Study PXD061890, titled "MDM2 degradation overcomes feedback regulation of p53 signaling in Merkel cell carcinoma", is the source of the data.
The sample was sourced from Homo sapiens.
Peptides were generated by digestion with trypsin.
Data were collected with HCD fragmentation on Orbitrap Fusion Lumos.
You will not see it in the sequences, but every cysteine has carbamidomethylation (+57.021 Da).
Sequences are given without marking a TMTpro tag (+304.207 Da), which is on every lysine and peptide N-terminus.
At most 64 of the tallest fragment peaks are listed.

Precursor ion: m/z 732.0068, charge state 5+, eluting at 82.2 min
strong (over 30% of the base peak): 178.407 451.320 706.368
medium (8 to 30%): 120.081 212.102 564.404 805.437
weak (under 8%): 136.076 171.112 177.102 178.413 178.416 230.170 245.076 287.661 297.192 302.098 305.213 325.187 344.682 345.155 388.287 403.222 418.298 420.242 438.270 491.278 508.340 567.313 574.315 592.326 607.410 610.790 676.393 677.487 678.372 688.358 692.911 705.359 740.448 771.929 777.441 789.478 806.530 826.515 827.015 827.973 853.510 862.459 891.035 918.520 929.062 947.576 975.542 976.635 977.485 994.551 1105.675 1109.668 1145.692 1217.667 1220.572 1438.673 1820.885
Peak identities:
120.081	imm. F
171.112	GL internal
212.102	PN internal
245.076	DE internal
302.098	GDE internal
305.213	cleaved tag
325.187	PNI internal
420.242	b1
438.270	PNIL internal
451.320	y1
491.278	b2
564.404	y2
567.313	PNILE internal
574.315	b3-H2O
592.326	b3
676.393	ENK internal
677.487	y3
678.372	a4
688.358	b4-H2O
706.368	b4
777.441	a5
789.478	LENK internal
805.437	b5
806.530	y4
826.515	y9++
827.015	y9++ isotope
862.459	b6
891.035	y10++
947.576	y11++
976.635	y6
977.485	b7
1105.675	y7
1109.668	y14++
1220.572	b10
1438.673	b12
Sequence: DATNVGDEGGFAPNILENKEGLELLK (99%)
Bonds covered: 18 of 25
Protein match: Alpha-enolase (ENO1, P06733)
Protein positions: 203-228
Species: Homo sapiens
Neutral mass: 3654.998 Da
Residues whose order the peaks leave open: E8-G10, F11-A12, P13-I15, N18-K19, G21-L22